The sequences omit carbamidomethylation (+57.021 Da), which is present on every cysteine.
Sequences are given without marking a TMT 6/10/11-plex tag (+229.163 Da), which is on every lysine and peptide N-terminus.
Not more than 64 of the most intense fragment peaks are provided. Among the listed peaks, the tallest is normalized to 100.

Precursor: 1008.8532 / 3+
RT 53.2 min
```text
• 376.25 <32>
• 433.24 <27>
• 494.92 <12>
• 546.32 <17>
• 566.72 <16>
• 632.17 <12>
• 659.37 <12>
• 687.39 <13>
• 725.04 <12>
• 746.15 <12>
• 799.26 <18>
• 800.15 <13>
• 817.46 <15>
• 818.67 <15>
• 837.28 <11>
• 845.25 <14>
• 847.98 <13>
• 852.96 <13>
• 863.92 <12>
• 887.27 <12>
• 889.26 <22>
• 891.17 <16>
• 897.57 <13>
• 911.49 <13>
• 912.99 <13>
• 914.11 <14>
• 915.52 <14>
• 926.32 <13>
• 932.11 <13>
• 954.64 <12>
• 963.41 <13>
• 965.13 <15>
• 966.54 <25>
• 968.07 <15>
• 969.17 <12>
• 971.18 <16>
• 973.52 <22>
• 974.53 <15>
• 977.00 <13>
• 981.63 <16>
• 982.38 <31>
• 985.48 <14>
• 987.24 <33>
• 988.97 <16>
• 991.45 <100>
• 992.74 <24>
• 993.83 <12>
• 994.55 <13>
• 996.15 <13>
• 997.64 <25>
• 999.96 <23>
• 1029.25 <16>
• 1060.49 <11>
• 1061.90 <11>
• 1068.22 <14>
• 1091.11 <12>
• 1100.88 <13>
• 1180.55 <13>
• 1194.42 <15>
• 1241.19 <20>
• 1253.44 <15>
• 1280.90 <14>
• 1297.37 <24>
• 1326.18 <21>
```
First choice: FIQYAN(+0.98)PAFETTMGYQSGELIGK (long shot); else FIQYANPAFETTMGYQ(+0.98)SGELIGK (long shot); else FIQYANPAFETTMGYQSGELIGK isolated at M+1 (long shot); else FIQ(+0.98)YANPAFETTMGYQSGELIGK (long shot)
Observed mass: 3023.538 Da
Fragment ions (best match):
```text
• 376.25 <32> [y1]
• 433.24 <27> [y2]
• 494.92 <12> [unknown]
• 546.32 <17> [y3]
• 566.72 <16> [unknown]
• 632.17 <12> [unknown]
• 659.37 <12> [y4]
• 687.39 <13> [unknown]
• 725.04 <12> [unknown]
• 746.15 <12> [unknown]
• 799.26 <18> [unknown]
• 800.15 <13> [unknown]
• 817.46 <15> [unknown]
• 818.67 <15> [unknown]
• 837.28 <11> [unknown]
• 845.25 <14> [unknown]
• 847.98 <13> [unknown]
• 852.96 <13> [unknown]
• 863.92 <12> [unknown]
• 887.27 <12> [unknown]
• 889.26 <22> [unknown]
• 891.17 <16> [unknown]
• 897.57 <13> [unknown]
• 911.49 <13> [unknown]
• 912.99 <13> [unknown]
• 914.11 <14> [unknown]
• 915.52 <14> [y7-NH3]
• 926.32 <13> [unknown]
• 932.11 <13> [unknown]
• 954.64 <12> [unknown]
• 963.41 <13> [unknown]
• 965.13 <15> [unknown]
• 966.54 <25> [unknown]
• 968.07 <15> [unknown]
• 969.17 <12> [unknown]
• 971.18 <16> [unknown]
• 973.52 <22> [unknown]
• 974.53 <15> [unknown]
• 977.00 <13> [unknown]
• 981.63 <16> [unknown]
• 982.38 <31> [unknown]
• 985.48 <14> [unknown]
• 987.24 <33> [unknown]
• 988.97 <16> [unknown]
• 991.45 <100> [unknown]
• 992.74 <24> [unknown]
• 993.83 <12> [unknown]
• 994.55 <13> [unknown]
• 996.15 <13> [unknown]
• 997.64 <25> [unknown]
• 999.96 <23> [unknown]
• 1029.25 <16> [unknown]
• 1060.49 <11> [y8]
• 1061.90 <11> [unknown]
• 1068.22 <14> [unknown]
• 1091.11 <12> [unknown]
• 1100.88 <13> [unknown]
• 1180.55 <13> [unknown]
• 1194.42 <15> [unknown]
• 1241.19 <20> [unknown]
• 1253.44 <15> [unknown]
• 1280.90 <14> [unknown]
• 1297.37 <24> [unknown]
• 1326.18 <21> [unknown]
```

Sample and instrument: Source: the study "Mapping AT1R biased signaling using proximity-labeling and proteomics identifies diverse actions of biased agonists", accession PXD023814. Biological source: Homo sapiens. Conditions of this sample: material: cells (streptavidin-enriched proximity-labeled proteins); genotype: doxycycline-inducible AT1R-APEX overexpression; extract: biotin-streptavidin enrichment; method: TMT multiplexed labeling, Orbitrap. The digestion used trypsin. Method used for fragmentation: CID. The fragment scans are low resolution (about ±0.5 m/z).